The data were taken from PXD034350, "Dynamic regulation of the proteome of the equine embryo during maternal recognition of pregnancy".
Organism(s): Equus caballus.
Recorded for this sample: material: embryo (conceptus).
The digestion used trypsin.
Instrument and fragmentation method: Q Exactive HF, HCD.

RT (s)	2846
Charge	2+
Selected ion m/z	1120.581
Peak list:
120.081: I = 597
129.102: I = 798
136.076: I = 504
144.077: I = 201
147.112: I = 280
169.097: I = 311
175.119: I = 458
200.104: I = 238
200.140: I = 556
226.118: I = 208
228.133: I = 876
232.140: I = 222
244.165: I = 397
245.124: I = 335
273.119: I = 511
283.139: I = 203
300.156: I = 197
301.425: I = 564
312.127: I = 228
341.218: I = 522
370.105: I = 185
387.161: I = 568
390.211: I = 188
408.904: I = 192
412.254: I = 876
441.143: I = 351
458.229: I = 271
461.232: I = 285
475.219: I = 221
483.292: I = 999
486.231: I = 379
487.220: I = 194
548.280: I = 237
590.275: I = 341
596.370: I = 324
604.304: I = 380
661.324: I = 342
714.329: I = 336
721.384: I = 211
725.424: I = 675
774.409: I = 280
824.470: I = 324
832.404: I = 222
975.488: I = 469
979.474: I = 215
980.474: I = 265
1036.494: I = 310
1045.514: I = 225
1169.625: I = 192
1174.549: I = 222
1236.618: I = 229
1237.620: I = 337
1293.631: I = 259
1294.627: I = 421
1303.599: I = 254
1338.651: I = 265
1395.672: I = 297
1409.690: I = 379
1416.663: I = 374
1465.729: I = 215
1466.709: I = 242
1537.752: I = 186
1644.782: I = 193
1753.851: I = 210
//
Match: [+57.0215]-VAIAALEVLEEENLVENAEK, moderate, 75%
Observed mass: 2239.147 Da
Interpreted peaks: b5 483.292 | b2 228.133 | b4 412.254 | a1 129.102 | b7 725.424 | a2 200.140 | b3 341.218 | y12 1416.663 | y5 590.275 | b6 596.370 | y4 461.232 | y1 147.112 | y11 1303.599 | y9 1045.514 | y10 1174.549 | y14 1644.782